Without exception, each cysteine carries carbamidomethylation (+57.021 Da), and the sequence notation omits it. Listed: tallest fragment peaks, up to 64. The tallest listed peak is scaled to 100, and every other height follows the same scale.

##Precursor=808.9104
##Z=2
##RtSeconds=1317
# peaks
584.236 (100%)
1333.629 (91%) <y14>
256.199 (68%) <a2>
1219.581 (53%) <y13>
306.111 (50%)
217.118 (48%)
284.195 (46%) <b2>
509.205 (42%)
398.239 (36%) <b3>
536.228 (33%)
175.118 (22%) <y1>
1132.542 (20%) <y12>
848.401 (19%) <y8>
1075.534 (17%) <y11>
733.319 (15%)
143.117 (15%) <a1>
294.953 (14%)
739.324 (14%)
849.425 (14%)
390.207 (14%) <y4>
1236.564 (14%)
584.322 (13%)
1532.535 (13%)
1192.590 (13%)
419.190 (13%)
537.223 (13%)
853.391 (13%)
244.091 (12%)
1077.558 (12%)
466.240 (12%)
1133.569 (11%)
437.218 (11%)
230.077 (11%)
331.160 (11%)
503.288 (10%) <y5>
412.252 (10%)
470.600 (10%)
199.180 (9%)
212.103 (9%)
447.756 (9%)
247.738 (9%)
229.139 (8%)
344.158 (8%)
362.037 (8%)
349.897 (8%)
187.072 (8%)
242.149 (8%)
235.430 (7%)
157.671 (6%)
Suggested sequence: [+42.0106]-KLNSGGGLSEELGSAR
Match probability: 0.85
Other contenders: none of these (prob. 0.15)
Modified residues: acetylation on the N-terminus; Chemical formula: C66H113N21O26; Error: -6.4 ppm; Backbone bonds with an ion: 8 of 15; Protein: Histone-lysine N-methyltransferase EHMT2 (EHMT2, Q96KQ7)

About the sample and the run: The sample comes from Homo sapiens. A COFRADIC protocol is applied to enrich ubiquitinated peptides from a native human Jurkat cell lysate and map endogenous ubiquitination sites without tagged ubiquitin or remnant antibodies. A single lysate was processed and its COFRADIC fractions were analysed separately by LC-MS/MS. Experimental condition: run type: fraction series; strain: Jurkat; material: cell lysate; extract: ubiquitinated peptides (COFRADIC enrichment); method: Q Exactive. The proteins had been digested by trypsin. Fragmented using HCD.